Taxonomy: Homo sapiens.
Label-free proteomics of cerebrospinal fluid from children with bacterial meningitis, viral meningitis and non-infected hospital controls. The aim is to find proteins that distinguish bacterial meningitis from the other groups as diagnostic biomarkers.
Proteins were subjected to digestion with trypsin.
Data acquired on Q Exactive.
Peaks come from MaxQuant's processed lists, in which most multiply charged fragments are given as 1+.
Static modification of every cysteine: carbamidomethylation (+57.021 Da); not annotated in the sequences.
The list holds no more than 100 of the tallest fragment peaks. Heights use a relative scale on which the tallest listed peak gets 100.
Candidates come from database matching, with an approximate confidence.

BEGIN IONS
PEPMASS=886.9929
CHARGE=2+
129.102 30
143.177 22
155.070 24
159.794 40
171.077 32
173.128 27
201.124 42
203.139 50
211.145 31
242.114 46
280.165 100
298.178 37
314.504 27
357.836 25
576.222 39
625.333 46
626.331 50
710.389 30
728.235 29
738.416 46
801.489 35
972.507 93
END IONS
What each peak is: 203.139: y2+; 625.333: b6+; 738.416: b7+; 972.507: b9+; 626.331: b12-H2O++; 280.165: int SPL-H2O; 298.178: int SPL
Peptide call: APDKNVIFSPLSISTAL - fairly confident, 90%
Elemental formula: C81H133N19O25 | Precursor error: -0.4 ppm | Explained intensity: 47% | Bond coverage: 4 of 16 | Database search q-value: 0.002